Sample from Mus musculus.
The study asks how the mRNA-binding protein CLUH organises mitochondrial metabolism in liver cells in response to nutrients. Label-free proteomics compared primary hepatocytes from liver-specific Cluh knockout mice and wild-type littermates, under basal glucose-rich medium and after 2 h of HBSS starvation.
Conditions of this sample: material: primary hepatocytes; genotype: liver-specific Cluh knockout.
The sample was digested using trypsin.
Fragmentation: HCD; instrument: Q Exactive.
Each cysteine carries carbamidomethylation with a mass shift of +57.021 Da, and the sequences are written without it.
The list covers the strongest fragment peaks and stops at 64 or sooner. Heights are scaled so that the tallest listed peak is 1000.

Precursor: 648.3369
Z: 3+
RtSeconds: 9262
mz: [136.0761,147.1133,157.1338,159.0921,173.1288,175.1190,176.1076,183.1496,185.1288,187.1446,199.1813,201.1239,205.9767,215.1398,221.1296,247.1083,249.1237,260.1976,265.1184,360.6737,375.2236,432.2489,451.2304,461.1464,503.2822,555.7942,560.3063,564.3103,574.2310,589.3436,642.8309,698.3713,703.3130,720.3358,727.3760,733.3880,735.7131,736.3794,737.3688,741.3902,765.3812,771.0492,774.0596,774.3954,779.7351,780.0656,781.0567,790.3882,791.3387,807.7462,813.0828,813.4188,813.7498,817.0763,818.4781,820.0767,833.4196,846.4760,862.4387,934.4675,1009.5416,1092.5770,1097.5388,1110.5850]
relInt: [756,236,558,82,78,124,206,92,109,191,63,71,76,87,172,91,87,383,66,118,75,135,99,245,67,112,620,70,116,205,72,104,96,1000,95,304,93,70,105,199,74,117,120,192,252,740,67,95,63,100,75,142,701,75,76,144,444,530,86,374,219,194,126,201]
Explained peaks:
147.1133: y1
260.1976: y2
375.2236: y3
432.2489: y4
503.2822: y5
560.3063: y6
720.3358: y7
360.6737: y7²⁺
833.4196: y8
934.4675: y9
1097.5388: y10
727.3760: y14²⁺
589.3436: b5
733.3880: b7
846.4760: b8
1009.5416: b9
1110.5850: b10
555.7942: b10²⁺
703.3130: y7-NH3
1092.5770: b10-H2O
818.4781: a8
187.1446: internal-TL-CO
215.1398: internal-TL
247.1083: internal-YT-H2O
265.1184: internal-YT
136.0761: imm Y
Potential peptides:
#1 KVDFVSGLYTLCGAGDIK - 99%
Mods: only the fixed ones | Share of listed intensity explained: 53% | Bonds covered: 13 of 17 | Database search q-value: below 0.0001 | Protein match: Homogentisate 1,2-dioxygenase (Hgd, O09173) | Protein's organism: Mus musculus | Observed mass: 1941.989 Da